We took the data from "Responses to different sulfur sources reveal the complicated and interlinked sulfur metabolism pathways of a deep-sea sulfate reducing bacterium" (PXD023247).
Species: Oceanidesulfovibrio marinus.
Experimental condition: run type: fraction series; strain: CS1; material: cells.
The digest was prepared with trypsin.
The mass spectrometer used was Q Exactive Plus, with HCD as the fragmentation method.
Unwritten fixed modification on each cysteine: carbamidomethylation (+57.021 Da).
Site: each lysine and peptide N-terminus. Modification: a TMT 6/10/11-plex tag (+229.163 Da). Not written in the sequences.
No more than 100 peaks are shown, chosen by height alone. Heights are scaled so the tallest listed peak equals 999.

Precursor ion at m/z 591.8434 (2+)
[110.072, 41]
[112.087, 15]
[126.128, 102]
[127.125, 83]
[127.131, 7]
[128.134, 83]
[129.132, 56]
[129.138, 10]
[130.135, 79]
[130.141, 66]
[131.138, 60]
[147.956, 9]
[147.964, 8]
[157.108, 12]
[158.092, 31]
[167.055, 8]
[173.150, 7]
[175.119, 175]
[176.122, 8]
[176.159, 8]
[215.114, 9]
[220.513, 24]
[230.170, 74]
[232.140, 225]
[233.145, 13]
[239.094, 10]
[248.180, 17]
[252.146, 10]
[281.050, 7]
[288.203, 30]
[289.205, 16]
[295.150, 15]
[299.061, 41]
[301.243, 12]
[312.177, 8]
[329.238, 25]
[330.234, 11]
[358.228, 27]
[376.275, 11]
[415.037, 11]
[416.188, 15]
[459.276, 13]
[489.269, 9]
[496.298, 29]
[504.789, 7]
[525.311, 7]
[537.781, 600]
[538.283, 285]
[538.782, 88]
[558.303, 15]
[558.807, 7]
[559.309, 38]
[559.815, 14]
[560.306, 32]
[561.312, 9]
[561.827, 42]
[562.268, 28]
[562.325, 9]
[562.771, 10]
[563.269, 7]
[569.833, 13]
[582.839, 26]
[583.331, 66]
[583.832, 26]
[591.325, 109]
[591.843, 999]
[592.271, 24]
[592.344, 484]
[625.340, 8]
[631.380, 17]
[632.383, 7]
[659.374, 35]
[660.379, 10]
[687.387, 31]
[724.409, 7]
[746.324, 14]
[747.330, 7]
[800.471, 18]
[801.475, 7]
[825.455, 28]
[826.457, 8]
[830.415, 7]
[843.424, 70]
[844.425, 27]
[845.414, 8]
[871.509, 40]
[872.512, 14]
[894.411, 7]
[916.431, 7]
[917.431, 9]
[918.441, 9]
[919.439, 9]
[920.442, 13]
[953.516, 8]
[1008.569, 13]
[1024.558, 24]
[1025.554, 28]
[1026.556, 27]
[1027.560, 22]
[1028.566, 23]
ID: QTVELAHR (secure)
Formula: C48[13C]4H88N15[15N]O15
Calculated mass: 1181.6720 Da
Precursor mass error: +0.2 ppm
Backbone bonds with an ion: 7 of 7
Observed mass: 1181.672 Da
Fragment ions:
591.84: precursor²⁺
592.34: precursor²⁺ iso1
175.12: y1
126.13: reporter ion
127.13: reporter ion
128.13: reporter ion
130.14: reporter ion
230.17: tag ion
130.14: reporter ion
583.33: precursor-NH3²⁺
131.14: reporter ion
129.13: reporter ion
110.07: immonium H
871.51: b6
687.39: b4
158.09: y1-NH3
496.30: y4
825.46: y7
358.23: b1
582.84: precursor-H2O²⁺
583.83: precursor-NH3²⁺ iso1
800.47: b5
295.15: y2-NH3
112.09: immonium R-NH3
872.51: b6 iso1
1008.57: b7
459.28: b2
157.11: y1-H2O
330.23: a1
129.14: reporter ion
312.18: y2
176.12: y1 iso1
826.46: y7 iso1
625.34: y5
127.13: reporter ion
724.41: y6
801.48: b5 iso1
504.79: b7²⁺